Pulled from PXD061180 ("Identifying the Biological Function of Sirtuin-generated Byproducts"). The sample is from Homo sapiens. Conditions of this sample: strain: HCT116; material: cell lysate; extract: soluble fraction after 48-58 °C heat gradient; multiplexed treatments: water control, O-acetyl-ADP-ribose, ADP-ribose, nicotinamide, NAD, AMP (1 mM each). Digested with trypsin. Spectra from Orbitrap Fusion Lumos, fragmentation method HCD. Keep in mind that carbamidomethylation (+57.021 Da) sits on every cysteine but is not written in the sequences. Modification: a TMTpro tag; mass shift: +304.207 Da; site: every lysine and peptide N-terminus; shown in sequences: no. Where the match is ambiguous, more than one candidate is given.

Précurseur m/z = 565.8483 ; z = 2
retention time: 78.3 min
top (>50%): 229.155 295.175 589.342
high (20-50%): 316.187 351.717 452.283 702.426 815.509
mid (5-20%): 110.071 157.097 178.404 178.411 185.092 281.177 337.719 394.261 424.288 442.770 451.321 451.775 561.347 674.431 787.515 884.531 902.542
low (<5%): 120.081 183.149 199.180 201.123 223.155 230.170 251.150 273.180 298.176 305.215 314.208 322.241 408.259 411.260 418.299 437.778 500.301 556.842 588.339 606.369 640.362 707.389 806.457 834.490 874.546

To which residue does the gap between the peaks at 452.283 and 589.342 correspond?
They sit 137.059 apart, and that matches histidine (H) (residue mass 137.059).

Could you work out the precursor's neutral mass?
M = (m/z − 1.00728) × 2 = 1129.682 Da.

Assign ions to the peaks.
y_2 +PL = 229.16 | y_3 +S = 316.19 | b_1 +F = 452.28 | b_2 +H = 589.34 | b_3 +L = 702.43 | b_4 +I = 815.51 | b_4^2 = 408.26 | b_5 +S = 902.54 | b_5^2 = 451.78 | b_6^2 +P = 500.30 | y_3-H2O = 298.18 | y_4-H2O = 411.26 | b_5-H2O = 884.53 | b_5-H2O^2 = 442.77 | a_1 = 424.29 | a_2 = 561.35 | a_3 = 674.43 | a_4 = 787.52 | a_5 = 874.55 | precursor-H2O^2 = 556.84 | int SP-CO = 157.10 | int SP = 185.09 | int IS = 201.12 | int HL-CO = 223.16 | int HL = 251.15 | int LIS = 314.21 | Imm-H = 110.07 | Imm-F = 120.08 | intact tag = 305.22

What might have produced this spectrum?
FHLISPL
Estimated confidence: 0.99
Other contenders: none in contention

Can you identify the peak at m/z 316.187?
The peak at m/z 316.187 is y_3: the last 3 residues (SPL), charge 1+.

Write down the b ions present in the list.
b1, b2, b3, b4, b5 and b6.

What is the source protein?
Nardilysin (NRDC, O43847), residues 708 to 714.

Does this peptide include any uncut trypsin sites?
No site was missed.